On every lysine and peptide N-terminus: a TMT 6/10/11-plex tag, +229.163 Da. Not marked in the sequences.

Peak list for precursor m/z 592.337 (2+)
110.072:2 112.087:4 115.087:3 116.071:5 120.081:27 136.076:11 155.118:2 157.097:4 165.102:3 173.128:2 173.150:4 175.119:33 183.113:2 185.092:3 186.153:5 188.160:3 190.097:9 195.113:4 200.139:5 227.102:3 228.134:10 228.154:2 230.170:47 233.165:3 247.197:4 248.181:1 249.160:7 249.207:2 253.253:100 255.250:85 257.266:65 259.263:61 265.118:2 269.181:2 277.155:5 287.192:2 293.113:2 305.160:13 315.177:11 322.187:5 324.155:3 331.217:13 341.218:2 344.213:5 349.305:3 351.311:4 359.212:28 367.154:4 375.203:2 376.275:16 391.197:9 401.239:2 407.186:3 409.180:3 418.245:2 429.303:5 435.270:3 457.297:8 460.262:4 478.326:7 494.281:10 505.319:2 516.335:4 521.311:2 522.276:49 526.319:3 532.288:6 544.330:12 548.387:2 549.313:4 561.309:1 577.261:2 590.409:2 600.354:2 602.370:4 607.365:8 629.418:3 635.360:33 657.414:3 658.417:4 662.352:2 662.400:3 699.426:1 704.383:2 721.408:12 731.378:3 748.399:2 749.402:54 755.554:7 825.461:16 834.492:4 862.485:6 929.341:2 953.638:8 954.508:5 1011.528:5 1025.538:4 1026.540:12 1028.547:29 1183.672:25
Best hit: EYINIFR (prob. 0.99)
Matched intensity: 41%
Bond coverage: 6 of 6
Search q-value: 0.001
From protein: Sucrose-phosphatase (KIW84_062492, A0A9D4W606)
Precursor neutral mass: 1182.659 Da
Order taken from the database: none
Assignments: 175.119 = y1 | 322.187 = y2 | 435.270 = y3 | 549.313 = y4 | 662.400 = y5 | 825.461 = y6 | 359.212 = b1 | 522.276 = b2 | 635.360 = b3 | 749.402 = b4 | 862.485 = b5 | 305.160 = y2-NH3 | 418.245 = y3-NH3 | 532.288 = y4-NH3 | 331.217 = a1 | 494.281 = a2 | 607.365 = a3 | 721.408 = a4 | 834.492 = a5 | 1183.672 = p | 341.218 = int INI | 375.203 = int NIF | 391.197 = int YIN | 112.087 = imm(R-NH3) | 120.081 = imm(F) | 136.076 = imm(Y) | 230.170 = intact tag

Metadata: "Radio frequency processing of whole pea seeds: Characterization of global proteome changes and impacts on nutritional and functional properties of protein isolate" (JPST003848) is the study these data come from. The sample was taken from Lathyrus oleraceus subsp. oleraceus. Recorded for this sample: material: seed protein isolate. Protease for the digest: trypsin. The data come from Q Exactive.